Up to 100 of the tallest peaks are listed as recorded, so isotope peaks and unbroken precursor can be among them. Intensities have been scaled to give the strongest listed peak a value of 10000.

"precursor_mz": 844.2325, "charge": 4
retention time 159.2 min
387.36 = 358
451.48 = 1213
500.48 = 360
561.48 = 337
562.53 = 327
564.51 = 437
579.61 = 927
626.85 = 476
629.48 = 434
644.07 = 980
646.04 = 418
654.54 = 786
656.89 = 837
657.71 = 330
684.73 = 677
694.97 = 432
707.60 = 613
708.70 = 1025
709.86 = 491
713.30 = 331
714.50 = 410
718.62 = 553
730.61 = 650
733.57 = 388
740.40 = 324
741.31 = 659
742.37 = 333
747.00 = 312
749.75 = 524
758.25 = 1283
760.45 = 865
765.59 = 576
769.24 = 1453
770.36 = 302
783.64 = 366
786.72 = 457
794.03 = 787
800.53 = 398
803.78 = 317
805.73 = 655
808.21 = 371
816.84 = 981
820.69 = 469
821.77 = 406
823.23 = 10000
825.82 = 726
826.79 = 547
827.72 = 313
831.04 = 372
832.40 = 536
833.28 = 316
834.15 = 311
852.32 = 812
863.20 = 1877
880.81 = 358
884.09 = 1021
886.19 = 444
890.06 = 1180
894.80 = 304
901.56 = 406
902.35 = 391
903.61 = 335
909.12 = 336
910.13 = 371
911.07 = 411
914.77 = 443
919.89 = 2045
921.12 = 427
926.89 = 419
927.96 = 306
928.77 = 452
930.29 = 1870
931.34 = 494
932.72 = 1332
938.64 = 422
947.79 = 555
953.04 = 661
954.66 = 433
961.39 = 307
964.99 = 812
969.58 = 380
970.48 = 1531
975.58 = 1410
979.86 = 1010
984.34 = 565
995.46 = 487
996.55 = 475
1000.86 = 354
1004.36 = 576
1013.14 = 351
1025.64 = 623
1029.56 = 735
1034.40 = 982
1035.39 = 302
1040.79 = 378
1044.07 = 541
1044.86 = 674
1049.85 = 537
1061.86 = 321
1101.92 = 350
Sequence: NLFEEELK(tmtpro)QTLDELDK(tmtpro)LQQK(tmtpro)
Match confidence: 99%
Molecular formula: C132[13C]21H252N30[15N]6O47
Monoisotopic mass: 3372.8962 Da
Share of listed intensity explained: 21%
Backbone bonds with an ion: 8 of 19
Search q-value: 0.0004
Measured neutral mass: 3372.901 Da
Residues the ladder does not order: N1-K8, D12-K16
Peaks accounted for: 451.48 [y1], 579.61 [y2], 769.24 [b10^2], 852.32 [b16^3], 863.20 [y9^2], 890.06 [b17^3], 919.89 [y10^2], 932.72 [b18^3], 970.48 [y11^2], 975.58 [b19^3], 1034.40 [y12^2]

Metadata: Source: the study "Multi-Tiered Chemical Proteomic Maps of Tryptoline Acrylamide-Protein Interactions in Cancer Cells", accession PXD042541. The sample was obtained from Homo sapiens. Sample details: strain: Ramos; material: cells. Digestion enzyme: trypsin. Precursors were fragmented using CID. Expect fragment mass errors of up to 0.5 m/z.